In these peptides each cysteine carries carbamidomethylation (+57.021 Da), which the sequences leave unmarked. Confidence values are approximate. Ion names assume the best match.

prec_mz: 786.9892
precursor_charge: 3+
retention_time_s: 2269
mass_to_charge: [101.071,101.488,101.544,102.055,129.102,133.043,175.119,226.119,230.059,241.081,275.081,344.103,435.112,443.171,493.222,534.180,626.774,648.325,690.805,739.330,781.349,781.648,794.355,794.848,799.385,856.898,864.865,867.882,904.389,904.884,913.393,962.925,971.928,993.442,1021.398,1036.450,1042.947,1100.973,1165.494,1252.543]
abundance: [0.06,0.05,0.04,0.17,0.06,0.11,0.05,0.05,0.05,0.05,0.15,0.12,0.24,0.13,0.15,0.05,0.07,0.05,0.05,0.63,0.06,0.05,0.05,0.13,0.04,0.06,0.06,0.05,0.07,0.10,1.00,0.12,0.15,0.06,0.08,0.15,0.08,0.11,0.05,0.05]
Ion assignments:
  175.119 y1 +R
  1021.398 y7
  864.865 y14(2+)
  913.393 y15(2+) +P
  962.925 y16(2+) +V
  1042.947 y17(2+) +C
  275.081 b2 +CN
  435.112 b3 +C
  534.180 b4 +V
  904.389 y15-18(2+)
  904.884 y15-17(2+)
  133.043 a1
  102.055 imm E
Putative peptide: CNCVPSGTYGNKHECPCYR, probability 90%
Chemical formula: C95H143N31O32S4; Calculated mass: 2357.9398 Da; Intensity explained: 47%; Bond coverage: 6 of 18; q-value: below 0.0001; Precursor neutral mass: 2357.946 Da

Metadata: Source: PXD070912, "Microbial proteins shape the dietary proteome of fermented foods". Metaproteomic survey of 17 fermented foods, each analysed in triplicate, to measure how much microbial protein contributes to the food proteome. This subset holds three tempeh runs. The sample: material: tempeh; extract: SDS lysate, S-Trap tryptic peptides. Proteins were proteolysed with trypsin. Which instrument and fragmentation? Orbitrap Exploris 480 and HCD.